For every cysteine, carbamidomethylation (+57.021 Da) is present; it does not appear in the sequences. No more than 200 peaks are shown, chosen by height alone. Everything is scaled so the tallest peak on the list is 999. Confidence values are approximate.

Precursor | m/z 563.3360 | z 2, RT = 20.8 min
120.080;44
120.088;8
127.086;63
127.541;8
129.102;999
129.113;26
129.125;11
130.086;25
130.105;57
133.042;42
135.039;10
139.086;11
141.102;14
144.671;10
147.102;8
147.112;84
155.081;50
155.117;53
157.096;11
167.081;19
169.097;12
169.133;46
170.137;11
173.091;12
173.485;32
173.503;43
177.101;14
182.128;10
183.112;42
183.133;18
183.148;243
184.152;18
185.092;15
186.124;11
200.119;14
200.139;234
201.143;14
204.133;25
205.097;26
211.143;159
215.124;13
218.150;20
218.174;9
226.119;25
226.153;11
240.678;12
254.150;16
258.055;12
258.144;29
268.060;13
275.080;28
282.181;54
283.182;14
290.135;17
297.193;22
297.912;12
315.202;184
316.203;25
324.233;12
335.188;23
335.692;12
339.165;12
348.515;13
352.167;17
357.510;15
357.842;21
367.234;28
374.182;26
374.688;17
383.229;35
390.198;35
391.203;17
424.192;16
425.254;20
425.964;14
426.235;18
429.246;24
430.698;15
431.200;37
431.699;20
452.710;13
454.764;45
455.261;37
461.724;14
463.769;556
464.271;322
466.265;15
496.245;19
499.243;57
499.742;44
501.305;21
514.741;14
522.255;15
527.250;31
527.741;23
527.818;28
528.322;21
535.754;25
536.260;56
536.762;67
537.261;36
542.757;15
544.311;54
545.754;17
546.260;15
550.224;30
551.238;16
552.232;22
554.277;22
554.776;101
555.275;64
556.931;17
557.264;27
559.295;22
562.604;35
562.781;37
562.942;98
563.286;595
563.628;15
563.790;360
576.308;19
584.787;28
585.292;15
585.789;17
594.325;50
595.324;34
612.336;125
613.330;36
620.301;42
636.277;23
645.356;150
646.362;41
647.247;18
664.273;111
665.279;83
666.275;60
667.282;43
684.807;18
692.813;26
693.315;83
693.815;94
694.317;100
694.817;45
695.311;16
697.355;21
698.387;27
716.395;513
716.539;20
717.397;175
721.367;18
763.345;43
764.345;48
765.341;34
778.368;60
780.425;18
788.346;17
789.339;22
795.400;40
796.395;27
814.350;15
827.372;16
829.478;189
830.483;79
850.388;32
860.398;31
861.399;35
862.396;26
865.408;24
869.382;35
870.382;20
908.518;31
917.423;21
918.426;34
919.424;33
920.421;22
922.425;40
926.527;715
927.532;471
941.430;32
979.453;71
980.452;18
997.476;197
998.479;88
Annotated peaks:
- y_1, 147.112
- y_2, 218.150
- y_3, 315.202
- y_5, 544.311
- y_6, 645.356
- y_7, 716.395
- y_8, 829.478
- y_9, 926.527
- y_9++, 463.769
- y_10++, 527.818
- b_2, 200.139
- b_3, 297.193
- b_9, 908.518
- b_9++, 454.764
- y_1-H2O, 129.102
- y_1-NH3, 130.086
- y_4-H2O, 425.254
- y_4-NH3, 426.235
- y_7-H2O, 698.387
- b_2-H2O, 182.128
- b_2-NH3, 183.112
- PLA internal, 282.181
- PLAT internal, 383.229
- PLATTQ internal, 612.336
- b_2 isotope, 201.143
- PLA internal isotope, 283.182
- y_3 isotope, 316.203
- b_9++ isotope, 455.261
- y_9++ isotope, 464.271
- y_10++ isotope, 528.322
- y_6 isotope, 646.362
- y_7 isotope, 717.397
- y_8 isotope, 830.483
- y_9 isotope, 927.532
Shortlist:
- AKPLATTQPAK: 0.99
Mods: none; Elemental formula: C50H88N14O15; Calculated mass: 1124.6554 Da; Matched intensity: 48%; Bond coverage: 9 of 10; Protein: Microtubule-associated protein 4 (Map4, P27546); Species: Mus musculus

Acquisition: The sample derives from Mus musculus. The protein sample was treated with trypsin for digestion. Instrument: Orbitrap Fusion Lumos, HCD.